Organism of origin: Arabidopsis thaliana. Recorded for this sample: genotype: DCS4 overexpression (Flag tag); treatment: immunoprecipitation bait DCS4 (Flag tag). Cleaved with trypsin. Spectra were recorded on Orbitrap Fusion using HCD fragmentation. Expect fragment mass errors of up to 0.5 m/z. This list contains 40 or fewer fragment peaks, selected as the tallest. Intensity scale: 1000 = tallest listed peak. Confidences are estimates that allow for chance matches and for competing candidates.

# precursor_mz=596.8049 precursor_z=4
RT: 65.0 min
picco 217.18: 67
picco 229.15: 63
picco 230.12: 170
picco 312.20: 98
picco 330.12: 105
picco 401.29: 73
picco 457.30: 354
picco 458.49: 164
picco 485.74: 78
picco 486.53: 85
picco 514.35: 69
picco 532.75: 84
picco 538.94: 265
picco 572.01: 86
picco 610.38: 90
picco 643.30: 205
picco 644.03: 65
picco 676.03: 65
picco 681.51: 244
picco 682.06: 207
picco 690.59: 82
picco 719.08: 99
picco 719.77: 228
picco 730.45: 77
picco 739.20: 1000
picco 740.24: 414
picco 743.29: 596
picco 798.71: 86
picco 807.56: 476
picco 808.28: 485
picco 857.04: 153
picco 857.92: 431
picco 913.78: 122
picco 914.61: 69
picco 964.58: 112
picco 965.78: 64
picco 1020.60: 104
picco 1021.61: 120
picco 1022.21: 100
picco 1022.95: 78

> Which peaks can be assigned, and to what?
457.30 y4 | 485.74 y8^2+ | 690.59 y11^2+ | 739.20 y12^2+ | 807.56 y13^2+ | 538.94 y13^3+ | 857.04 y14^2+ | 913.78 y15^2+ | 1021.61 y17^2+ | 719.08 y18^3+ | 230.12 b3 | 572.01 y14^3+ or y5 | 643.30 y16^3+ or b17^3+ | 681.51 y11-18^2+ or y17^3+

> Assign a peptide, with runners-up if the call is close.
SAALDTLVHPFFDELRDPNAR 99%

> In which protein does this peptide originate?
Shaggy-related protein kinase alpha (ASK1, P43288), residues 342 to 362 (shared; other genes: 1).

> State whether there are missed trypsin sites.
Missed sites: 1, after R16.

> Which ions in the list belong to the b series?
b3.

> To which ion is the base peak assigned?
At m/z 739.20: y12^2+, corresponding to the last 12 residues (PFFDELRDPNAR), charge 2+.